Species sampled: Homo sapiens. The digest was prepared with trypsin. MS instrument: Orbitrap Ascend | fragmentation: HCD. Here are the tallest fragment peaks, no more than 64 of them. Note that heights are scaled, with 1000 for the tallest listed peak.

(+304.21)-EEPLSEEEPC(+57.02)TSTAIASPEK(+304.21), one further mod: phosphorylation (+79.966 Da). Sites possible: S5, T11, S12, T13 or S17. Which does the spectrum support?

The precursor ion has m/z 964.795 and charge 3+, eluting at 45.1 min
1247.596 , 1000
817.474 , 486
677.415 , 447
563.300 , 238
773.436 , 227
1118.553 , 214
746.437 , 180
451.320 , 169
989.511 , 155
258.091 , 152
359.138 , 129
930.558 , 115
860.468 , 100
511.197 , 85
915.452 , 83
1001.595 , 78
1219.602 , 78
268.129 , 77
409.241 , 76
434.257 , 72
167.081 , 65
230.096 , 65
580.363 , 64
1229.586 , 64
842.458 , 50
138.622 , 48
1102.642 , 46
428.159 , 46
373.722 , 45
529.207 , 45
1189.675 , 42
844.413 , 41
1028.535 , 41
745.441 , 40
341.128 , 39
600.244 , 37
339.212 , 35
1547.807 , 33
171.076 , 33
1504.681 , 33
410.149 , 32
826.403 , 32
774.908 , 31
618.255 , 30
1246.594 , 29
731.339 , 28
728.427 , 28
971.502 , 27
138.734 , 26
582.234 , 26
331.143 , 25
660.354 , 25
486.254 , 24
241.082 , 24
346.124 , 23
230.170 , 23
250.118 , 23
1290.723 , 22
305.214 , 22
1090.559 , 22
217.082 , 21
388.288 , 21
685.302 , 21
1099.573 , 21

Fits S17, not T13: y_4 at 844.413, y_5 at 915.452 and y_6 at 1028.535. y_4 at 844.413, y_5 at 915.452 and y_6 at 1028.535 can be matched with the modification on S17, but not with it on S12. S17, not T11, is consistent with y_4 at 844.413, y_5 at 915.452 and y_6 at 1028.535. The site is S17, that is, (+304.21)-EEPLSEEEPC(+57.02)TSTAIAS(+79.97)PEK(+304.21).

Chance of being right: 99%
Labelled peaks:
* 451.32 = y_1
* 580.36 = y_2
* 677.42 = y_3
* 339.21 = y_3^2
* 844.41 = y_4
* 915.45 = y_5
* 1028.54 = y_6
* 1099.57 = y_7
* 434.26 = b_1
* 563.30 = b_2
* 660.35 = b_3
* 773.44 = b_4
* 860.47 = b_5
* 989.51 = b_6
* 1118.55 = b_7
* 1247.60 = b_8
* 1504.68 = b_10
* 746.44 = y_4-H3PO4
* 826.40 = y_4-H2O
* 373.72 = y_4-H3PO4^2
* 817.47 = y_5-H3PO4
* 409.24 = y_5-H3PO4^2
* 930.56 = y_6-H3PO4
* 1001.60 = y_7-H3PO4
* 1102.64 = y_8-H3PO4
* 1189.68 = y_9-H3PO4
* 1290.72 = y_10-H3PO4
* 1547.81 = y_12-H3PO4
* 842.46 = b_5-H2O
* 971.50 = b_6-H2O
* 1229.59 = b_8-H2O
* 745.44 = a_4
* 1090.56 = a_7
* 1219.60 = a_8
* 217.08 = internal SE
* 230.10 = internal PC(+57.02)-CO
* 258.09 = internal PC(+57.02)
* 341.13 = internal PC(+57.02)T-H2O
* 346.12 = internal SEE
* 359.14 = internal PC(+57.02)T
* 618.26 = internal PC(+57.02)TSTA
* 685.30 = internal PLSEEE
* 305.21 = intact tag